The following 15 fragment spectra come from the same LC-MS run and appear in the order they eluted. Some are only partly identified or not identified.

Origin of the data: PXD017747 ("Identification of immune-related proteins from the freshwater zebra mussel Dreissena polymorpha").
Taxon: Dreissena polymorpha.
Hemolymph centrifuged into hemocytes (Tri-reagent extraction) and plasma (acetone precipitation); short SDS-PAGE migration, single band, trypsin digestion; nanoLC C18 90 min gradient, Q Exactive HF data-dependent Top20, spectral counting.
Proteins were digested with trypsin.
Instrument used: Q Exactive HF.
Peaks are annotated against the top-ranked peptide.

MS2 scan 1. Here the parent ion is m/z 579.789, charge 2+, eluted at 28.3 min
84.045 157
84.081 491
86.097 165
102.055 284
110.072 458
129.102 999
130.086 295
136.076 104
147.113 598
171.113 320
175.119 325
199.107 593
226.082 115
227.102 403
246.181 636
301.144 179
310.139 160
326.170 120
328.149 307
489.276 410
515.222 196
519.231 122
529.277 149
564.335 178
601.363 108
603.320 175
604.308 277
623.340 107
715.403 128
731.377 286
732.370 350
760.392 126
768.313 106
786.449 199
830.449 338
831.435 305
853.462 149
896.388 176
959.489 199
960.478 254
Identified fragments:
175.119: y1
489.276: y4
604.308: y5
732.370: y6
831.435: y7
960.478: y8
529.277: y9 2+
199.107: b2
328.149: b3
310.139: b3-H2O
171.113: a2
326.170: int PEV
84.045: E-H2O immonium
86.097: L/I immonium
102.055: E immonium
Proposed sequence: TPEVQN(deam)SINR
Assignment confidence: probable
Lower-ranked matches: TPEVQ(deam)NSINR, outside chance
These differ only in where the modification sits.
Bonds covered: 7 of 9
Observed mass: 1157.563 Da

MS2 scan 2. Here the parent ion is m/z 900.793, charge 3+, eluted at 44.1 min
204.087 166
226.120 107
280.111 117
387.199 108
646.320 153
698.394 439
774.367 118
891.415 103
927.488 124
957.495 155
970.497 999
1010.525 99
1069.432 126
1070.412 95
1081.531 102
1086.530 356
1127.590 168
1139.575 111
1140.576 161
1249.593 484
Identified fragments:
387.199: y3
646.320: y6
774.367: y7
970.497: y9
927.488: b9
1127.590: b11
1081.531: y10-NH3
1010.525: b10-H2O
226.120: int QP
Proposed sequence: TGTPDRTVVTVTGGTGTQPVQTGTPDR at M+1
Assignment confidence: uncertain
Observed mass: 2699.357 Da (M+1 peak)

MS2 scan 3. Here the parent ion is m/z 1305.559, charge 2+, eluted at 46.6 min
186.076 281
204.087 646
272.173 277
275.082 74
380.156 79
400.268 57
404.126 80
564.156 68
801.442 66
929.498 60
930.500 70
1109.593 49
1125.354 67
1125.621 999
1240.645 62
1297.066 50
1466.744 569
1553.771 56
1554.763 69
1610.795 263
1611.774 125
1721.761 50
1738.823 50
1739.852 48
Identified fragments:
272.173: y2
400.268: y3
801.442: y6
929.498: y7
1125.621: y9
1240.645: y10
1466.744: y12
1553.771: y13
1610.795: y14
275.082: b2
404.126: b3
564.156: b4
1125.354: b9-H2O
930.500: y7 iso1
1554.763: y13 iso1
Proposed sequence: NC(cam)EC(cam)FC(cam)QGSPEDPVQQC(cam)IKPR at M+1
Assignment confidence: secure
Bonds covered: 12 of 20
Observed mass: 2609.103 Da (M+1 peak)

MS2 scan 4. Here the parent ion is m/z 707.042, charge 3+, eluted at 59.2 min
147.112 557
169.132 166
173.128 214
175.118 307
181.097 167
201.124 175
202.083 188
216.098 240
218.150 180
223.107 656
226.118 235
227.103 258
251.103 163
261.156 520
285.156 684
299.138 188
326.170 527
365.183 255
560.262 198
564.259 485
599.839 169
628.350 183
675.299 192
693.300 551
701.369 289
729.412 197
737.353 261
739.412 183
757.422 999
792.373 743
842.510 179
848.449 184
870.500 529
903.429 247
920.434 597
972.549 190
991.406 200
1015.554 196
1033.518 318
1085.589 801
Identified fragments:
147.112: y1
261.156: y2
564.259: y5
693.300: y6
792.373: y7
920.434: y8
1033.518: y9
757.422: b7
870.500: b8
1085.589: b10
599.839: b11 2+
675.299: y6-H2O
739.412: b7-H2O
201.124: a2
842.510: a8
216.098: int TN
Proposed sequence: LDRLSATITNIQVESSENK at M+1
Assignment confidence: secure
Bonds covered: 9 of 18
Observed mass: 2118.104 Da (M+1 peak)

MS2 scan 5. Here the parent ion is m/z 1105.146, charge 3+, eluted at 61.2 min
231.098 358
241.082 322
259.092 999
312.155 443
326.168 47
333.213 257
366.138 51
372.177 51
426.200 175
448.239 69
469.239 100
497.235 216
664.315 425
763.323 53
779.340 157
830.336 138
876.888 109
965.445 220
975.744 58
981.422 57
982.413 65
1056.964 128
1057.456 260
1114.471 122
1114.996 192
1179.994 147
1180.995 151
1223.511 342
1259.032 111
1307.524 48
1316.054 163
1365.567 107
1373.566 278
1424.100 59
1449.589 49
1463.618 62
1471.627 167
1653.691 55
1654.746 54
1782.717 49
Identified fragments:
333.213: y3
448.239: y4
664.315: y6
779.340: y7
965.445: y9
763.323: y13 2+
1653.691: y14
876.888: y15 2+
1056.964: y18 2+
1114.471: y19 2+
1179.994: y20 2+
1223.511: y21 2+
1259.032: y22 2+
1316.054: y23 2+
1373.566: y24 2+
1471.627: y26 2+
981.422: y26 3+
259.092: b2
372.177: b3
1307.524: y23-NH3 2+
241.082: b2-H2O
231.098: a2
312.155: int PVD
426.200: int PVDN
497.235: int PVDNA
Proposed sequence: EEIPVDNASMDC(cam)SIVQC(cam)REDSVDSEDSVK
Assignment confidence: favoured
Observed mass: 3312.416 Da

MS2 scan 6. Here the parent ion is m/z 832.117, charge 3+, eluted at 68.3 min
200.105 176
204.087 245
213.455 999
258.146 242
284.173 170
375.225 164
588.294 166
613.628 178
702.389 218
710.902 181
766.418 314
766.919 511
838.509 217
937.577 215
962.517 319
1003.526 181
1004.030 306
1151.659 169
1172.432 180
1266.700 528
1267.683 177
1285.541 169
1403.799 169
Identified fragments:
375.225: y3
962.517: y8
838.509: b8
937.577: b9
1151.659: b11
1266.700: b12
702.389: b13 2+
766.418: b14 2+
1003.526: b18 2+
258.146: y2-H2O
766.919: b14 2+ iso1
1004.030: b18 2+ iso1
Proposed sequence: RPITVSALVVDDHQPYVDIVEK at M+1
Assignment confidence: probable
Bonds covered: 8 of 21
Observed mass: 2493.329 Da (M+1 peak)

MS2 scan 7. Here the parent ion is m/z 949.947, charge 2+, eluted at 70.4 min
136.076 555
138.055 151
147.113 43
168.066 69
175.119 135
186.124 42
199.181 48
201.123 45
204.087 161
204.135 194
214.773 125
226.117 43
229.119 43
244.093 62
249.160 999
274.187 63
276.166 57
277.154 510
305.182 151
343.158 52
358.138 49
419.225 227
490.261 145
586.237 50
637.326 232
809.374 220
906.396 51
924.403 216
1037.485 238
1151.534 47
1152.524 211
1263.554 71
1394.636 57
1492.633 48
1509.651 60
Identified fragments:
147.113: y1
204.135: y2
305.182: y3
419.225: y4
490.261: y5
637.326: y6
809.374: y8
924.403: y9
1037.485: y10
1152.524: y11
1394.636: y13
1509.651: y14
277.154: b2
186.124: y2-H2O
906.396: y9-H2O
1263.554: y12-NH3
1492.633: y14-NH3
249.160: a2
201.123: int LD-CO
229.119: int LD
244.093: int QN(deam)
343.158: int LDN
358.138: int DNQ
136.076: Y immonium
Proposed sequence: YILDNQN(deam)LDGDFANTGK
Assignment confidence: favoured
Lower-ranked matches: YILDN(deam)QNLDGDFANTGK, outside chance; YILDNQ(deam)NLDGDFANTGK, outside chance
These differ only in where the modification sits.
Observed mass: 1897.879 Da

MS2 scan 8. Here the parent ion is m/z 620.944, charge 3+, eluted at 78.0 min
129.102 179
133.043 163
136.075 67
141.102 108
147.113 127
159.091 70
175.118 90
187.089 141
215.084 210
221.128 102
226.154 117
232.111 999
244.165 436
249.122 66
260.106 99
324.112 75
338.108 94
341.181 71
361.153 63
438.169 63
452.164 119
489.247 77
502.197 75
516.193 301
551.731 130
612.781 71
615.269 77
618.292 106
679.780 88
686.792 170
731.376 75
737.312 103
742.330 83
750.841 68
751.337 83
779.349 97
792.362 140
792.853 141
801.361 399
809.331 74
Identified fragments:
147.113: y1
244.165: y2
489.247: y4
618.292: y5
731.376: y6
612.781: y10 2+
750.841: y12 2+
801.361: y13 2+
260.106: b2
361.153: b3
129.102: y1-H2O
226.154: y2-H2O
341.181: y3-NH3
742.330: y12-NH3 2+
792.362: y13-H2O 2+
792.853: y13-NH3 2+
133.043: a1
232.111: a2
615.269: precursor-NH3 3+
221.128: int TF-CO
249.122: int TF
751.337: y12 2+ iso1
Proposed sequence: C(cam)VTFEVEQVIEMNPK and a calcium ion in place of two protons (+37.947 Da), position not fixed by the fragments
Assignment confidence: probable
Observed mass: 1859.810 Da

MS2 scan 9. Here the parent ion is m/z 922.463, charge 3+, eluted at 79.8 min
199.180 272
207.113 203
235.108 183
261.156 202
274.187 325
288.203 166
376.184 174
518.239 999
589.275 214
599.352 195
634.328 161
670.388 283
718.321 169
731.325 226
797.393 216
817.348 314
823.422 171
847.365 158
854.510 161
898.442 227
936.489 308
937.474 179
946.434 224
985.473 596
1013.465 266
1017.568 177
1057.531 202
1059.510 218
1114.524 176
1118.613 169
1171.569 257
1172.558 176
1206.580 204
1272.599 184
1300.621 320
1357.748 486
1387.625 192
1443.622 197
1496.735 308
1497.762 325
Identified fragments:
288.203: y2
634.328: y5
797.393: y6
898.442: y7
985.473: y8
1272.599: y10
1387.625: y11
199.180: a2
Proposed sequence: LLPGYKDLYVSQDTWSTYQSMLR at M+1
Assignment confidence: probable
Bonds covered: 7 of 22
Observed mass: 2764.367 Da (M+1 peak)

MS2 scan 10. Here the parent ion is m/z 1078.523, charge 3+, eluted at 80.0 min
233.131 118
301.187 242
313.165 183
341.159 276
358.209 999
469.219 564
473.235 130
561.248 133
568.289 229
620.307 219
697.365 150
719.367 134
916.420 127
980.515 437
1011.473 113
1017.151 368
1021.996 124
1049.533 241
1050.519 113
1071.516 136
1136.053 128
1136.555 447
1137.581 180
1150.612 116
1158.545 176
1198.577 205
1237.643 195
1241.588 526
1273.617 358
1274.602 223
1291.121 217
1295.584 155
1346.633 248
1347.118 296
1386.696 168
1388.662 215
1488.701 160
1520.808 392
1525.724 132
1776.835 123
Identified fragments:
301.187: y3
358.209: y4
473.235: y5
620.307: y6
719.367: y7
1049.533: y11
1136.555: y12
1273.617: y13
1386.696: y14
1241.588: y25 2+
1291.121: y26 2+
1017.151: y30 3+
1346.633: y27-NH3 2+
341.159: int PGW
469.219: int PGWQ
568.289: int PGWQV
Proposed sequence: ALPGWQVSGGNVDLTC(cam)GIIHSGSSVVFDGPGK and a sodium ion in place of a proton (+21.982 Da), position not fixed by the fragments
Assignment confidence: uncertain
Observed mass: 3232.547 Da

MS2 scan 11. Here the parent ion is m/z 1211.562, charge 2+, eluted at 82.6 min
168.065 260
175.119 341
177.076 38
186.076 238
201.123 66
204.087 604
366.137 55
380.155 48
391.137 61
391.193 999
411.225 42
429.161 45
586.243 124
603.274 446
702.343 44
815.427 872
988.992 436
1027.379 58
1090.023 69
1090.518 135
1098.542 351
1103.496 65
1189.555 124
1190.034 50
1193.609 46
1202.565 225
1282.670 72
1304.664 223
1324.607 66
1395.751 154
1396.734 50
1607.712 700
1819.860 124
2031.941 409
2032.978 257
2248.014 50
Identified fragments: none
Proposed sequence: unassigned
Observed mass: 2421.109 Da

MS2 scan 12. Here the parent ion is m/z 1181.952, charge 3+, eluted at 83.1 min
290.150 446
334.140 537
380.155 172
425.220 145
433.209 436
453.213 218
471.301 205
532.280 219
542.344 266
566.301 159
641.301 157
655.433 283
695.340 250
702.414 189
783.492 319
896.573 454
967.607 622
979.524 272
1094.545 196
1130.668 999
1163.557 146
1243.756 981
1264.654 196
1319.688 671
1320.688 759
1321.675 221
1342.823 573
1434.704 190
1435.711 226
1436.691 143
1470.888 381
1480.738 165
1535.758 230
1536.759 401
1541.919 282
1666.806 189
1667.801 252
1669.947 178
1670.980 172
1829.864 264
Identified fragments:
471.301: y4
542.344: y5
655.433: y6
783.492: y7
896.573: y8
967.607: y9
1130.668: y10
1243.756: y11
1342.823: y12
1470.888: y13
1541.919: y14
1670.980: y15
290.150: b3
453.213: b4
566.301: b5
695.340: b6
979.524: b9
1094.545: b10
1264.654: b12
1480.738: b14
1436.691: b26-NH3 2+
425.220: a4
Proposed sequence: AFAYLEGKVDGLTDTYEQ(deam)AQVLYALQLAARPK
Assignment confidence: uncertain
Lower-ranked matches: AFAYLEGKVDGLTDTYEQAQVLYALQLAARPK at M+1, outside chance
The 1 Da shift has two readings: isotope or deamidation.
Observed mass: 3542.834 Da

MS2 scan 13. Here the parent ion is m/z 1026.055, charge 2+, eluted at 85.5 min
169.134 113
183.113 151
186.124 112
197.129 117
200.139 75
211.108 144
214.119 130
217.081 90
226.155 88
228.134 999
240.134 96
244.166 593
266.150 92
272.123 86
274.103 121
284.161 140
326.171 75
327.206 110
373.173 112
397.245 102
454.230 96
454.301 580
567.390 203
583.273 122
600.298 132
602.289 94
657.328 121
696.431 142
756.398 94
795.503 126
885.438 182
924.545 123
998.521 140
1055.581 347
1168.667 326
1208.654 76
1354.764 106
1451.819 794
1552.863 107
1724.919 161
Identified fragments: none
Proposed sequence: no peptide assigned
Observed mass: 2050.095 Da

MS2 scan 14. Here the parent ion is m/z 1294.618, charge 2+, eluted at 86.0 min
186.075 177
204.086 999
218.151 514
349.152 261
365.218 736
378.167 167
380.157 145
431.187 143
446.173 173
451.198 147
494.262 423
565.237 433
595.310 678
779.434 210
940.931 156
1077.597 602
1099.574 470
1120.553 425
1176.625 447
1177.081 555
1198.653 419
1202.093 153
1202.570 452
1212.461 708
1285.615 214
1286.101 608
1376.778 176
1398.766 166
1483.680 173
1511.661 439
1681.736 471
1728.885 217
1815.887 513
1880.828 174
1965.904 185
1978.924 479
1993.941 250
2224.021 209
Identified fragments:
218.151: y2
365.218: y3
494.262: y4
595.310: y5
779.434: y7
1077.597: y10
1376.778: y13
1728.885: y16
1815.887: y17
1120.553: y21 2+
1202.093: y22 2+
349.152: b3
1212.461: b11
1511.661: b14
1681.736: b16
1880.828: b18
1993.941: b19
2224.021: b21
446.173: b5-NH3
1285.615: precursor-H2O 2+
1286.101: precursor-NH3 2+
378.167: int TEF
Proposed sequence: NAYGGFYSSQDTVVGLQALTEFAK and a sodium ion in place of a proton (+21.982 Da), position not fixed by the fragments
Assignment confidence: probable
Observed mass: 2587.221 Da

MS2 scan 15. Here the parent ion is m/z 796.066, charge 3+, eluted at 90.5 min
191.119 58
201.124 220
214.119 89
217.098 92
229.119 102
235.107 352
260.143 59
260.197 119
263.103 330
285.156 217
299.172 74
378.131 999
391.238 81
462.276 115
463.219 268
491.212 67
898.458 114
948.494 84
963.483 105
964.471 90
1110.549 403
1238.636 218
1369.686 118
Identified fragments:
260.197: y2
391.238: y3
462.276: y4
963.483: y9
1110.549: y10
1238.636: y11
1369.686: y12
898.458: y16 2+
263.103: b2
378.131: b3
491.212: b4
235.107: a2
463.219: a4
201.124: int DI-CO
214.119: int VN
229.119: int DI
260.143: int MK
285.156: int VNA
299.172: int NAL
Proposed sequence: FDDIVNALQMKFEETAAAMIK at M+1
Assignment confidence: secure
Bonds covered: 11 of 20
Observed mass: 2385.176 Da (M+1 peak)